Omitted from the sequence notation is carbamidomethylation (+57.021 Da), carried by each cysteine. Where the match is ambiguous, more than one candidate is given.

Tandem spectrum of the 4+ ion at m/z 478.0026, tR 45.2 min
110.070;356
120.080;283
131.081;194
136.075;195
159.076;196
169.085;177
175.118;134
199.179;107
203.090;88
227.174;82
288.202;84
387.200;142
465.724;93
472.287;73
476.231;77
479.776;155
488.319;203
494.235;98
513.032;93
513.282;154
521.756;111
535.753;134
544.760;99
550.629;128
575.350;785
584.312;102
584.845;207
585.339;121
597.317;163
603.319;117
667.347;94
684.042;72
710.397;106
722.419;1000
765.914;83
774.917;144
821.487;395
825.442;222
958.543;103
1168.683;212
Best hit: TGTTENHPLHVFSSLIR [near certain, 99%]
Modified residues: none
Chemical formula: C84H133N25O26
Calculated mass: 1907.9854 Da
Error: -2.1 ppm
Matched intensity: 77%
Backbone bonds with an ion: 13 of 16
Fragment ions:
110.070;356 [H immonium]
120.080;283 [F immonium]
131.081;194 [a2]
136.075;195 [none]
159.076;196 [b2]
169.085;177 [none]
175.118;134 [y1]
199.179;107 [int LI-CO]
203.090;88 [none]
227.174;82 [int LI]
288.202;84 [y2]
387.200;142 [none]
465.724;93 [none]
472.287;73 [none]
476.231;77 [b9²⁺]
479.776;155 [y8²⁺]
488.319;203 [y4]
494.235;98 [none]
513.032;93 [none]
513.282;154 [none]
521.756;111 [none]
535.753;134 [b10-H2O²⁺]
544.760;99 [b10²⁺]
550.629;128 [y14³⁺]
575.350;785 [y5]
584.312;102 [y15³⁺]
584.845;207 [y10²⁺]
585.339;121 [none]
597.317;163 [none]
603.319;117 [y16³⁺]
667.347;94 [none]
684.042;72 [none]
710.397;106 [y12²⁺]
722.419;1000 [y6]
765.914;83 [y13-H2O²⁺]
774.917;144 [y13²⁺]
821.487;395 [y7]
825.442;222 [y14²⁺]
958.543;103 [y8]
1168.683;212 [y10]

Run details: Organism: Saccharomyces cerevisiae. The sample: material: purified SWI/SNF complex bound to nucleosomes; treatment: BS3 crosslinking; dose: 115 uM BS3; time: 2 h crosslinking. The digestion used trypsin. Instrument = LTQ Orbitrap Elite; fragmentation = HCD.